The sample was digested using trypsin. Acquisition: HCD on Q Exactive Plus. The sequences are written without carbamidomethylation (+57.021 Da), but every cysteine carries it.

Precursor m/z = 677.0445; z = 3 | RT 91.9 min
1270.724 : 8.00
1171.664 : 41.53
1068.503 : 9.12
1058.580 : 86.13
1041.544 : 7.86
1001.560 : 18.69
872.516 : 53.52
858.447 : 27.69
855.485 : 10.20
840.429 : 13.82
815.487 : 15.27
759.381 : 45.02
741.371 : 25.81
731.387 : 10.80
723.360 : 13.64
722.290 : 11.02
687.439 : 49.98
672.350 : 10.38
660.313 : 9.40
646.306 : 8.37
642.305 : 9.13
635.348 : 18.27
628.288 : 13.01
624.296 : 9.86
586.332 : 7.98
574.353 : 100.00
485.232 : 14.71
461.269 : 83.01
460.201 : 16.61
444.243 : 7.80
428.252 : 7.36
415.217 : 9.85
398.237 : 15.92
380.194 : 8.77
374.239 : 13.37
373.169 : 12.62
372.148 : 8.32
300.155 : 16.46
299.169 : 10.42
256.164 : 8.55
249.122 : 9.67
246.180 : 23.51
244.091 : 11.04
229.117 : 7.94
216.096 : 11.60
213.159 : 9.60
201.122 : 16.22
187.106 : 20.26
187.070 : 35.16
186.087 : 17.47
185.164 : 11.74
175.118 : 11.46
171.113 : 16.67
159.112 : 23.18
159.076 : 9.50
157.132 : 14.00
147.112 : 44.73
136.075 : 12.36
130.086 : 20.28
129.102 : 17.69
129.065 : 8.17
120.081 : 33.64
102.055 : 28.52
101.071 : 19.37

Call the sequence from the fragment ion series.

The precursor sits at m/z 677.0445 with charge 3+, so the neutral mass is 2028.112 Da.

y series, read from the C-terminus, beginning at water plus a proton (19.018):
y1 147.112: +128.094 = K
y2 246.180: +99.068 = V
y3 374.239: +128.059 = Q
y4 461.269: +87.030 = S
y5 574.353: +113.084 = L/I
y6 687.439: +113.086 = L/I
y7 815.487: +128.048 = Q
y8 872.516: +57.029 = G
y9 1001.560: +129.044 = E
y10 1058.580: +57.020 = G
y11 1171.664: +113.084 = L/I
y12 1270.724: +99.060 = V
From: last y ion; to: whole peptide (MH+); difference: 758.39 = a gap, not read here

The b ladder begins at 1.007 (a proton) and is read from the N-terminus:
b? 187.106: +186.099 = a mass that would fit W, or S + V
b? 444.243: +257.137 = a mass that would fit E + K, or R + T
b? 646.306: +202.063 = a mass that would fit A + M, or D + S
b? 759.381: +113.075 = L/I
b? 858.447: +99.066 = V

Sequence with mass gaps: <gap 186.099><gap 257.137><gap 202.063>LVLGEGQLLSQVK. L is written for L/I.

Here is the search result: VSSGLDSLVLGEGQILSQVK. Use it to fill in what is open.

VS accounts for the 186.099 gap (calc. 186.100).
SGL accounts for the 257.137 gap (calc. 257.138).
DS accounts for the 202.063 gap (calc. 202.059).
Peptide mass: 2028.110 Da (calculated).

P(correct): 99%
Assignments: 101.071 (imm(Q)), 102.055 (imm(E)), 129.102 (y(1)-H2O), 130.086 (y(1)-NH3), 147.112 (y(1)), 159.076 (int(GE-CO)), 159.112 (a(2)), 171.113 (int(GL)), 185.164 (int(LV-CO)), 186.087 (int(GQ)), 187.070 (int(GE)), 187.106 (b(2)), 201.122 (int(SL)), 213.159 (int(LV)), 216.096 (int(SQ)), 229.117 (int(LD)), 244.091 (int(GEG)), 246.180 (y(2)), 299.169 (int(GQI)), 300.155 (int(LGE)), 372.148 (int(GEGQ)), 373.169 (int(SGLD)), 374.239 (y(3)), 415.217 (int(DSLV)), 428.252 (y(8)-NH3++), 444.243 (b(5)), 461.269 (y(4)), 574.353 (y(5)), 586.332 (y(11)++), 628.288 (b(7)-H2O), 646.306 (b(7)), 687.439 (y(6)), 731.387 (a(8)), 741.371 (b(8)-H2O), 759.381 (b(8)), 815.487 (y(7)), 855.485 (y(8)-NH3), 858.447 (b(9)), 872.516 (y(8)), 1001.560 (y(9)), 1041.544 (y(10)-NH3), 1058.580 (y(10)), 1171.664 (y(11)), 1270.724 (y(12))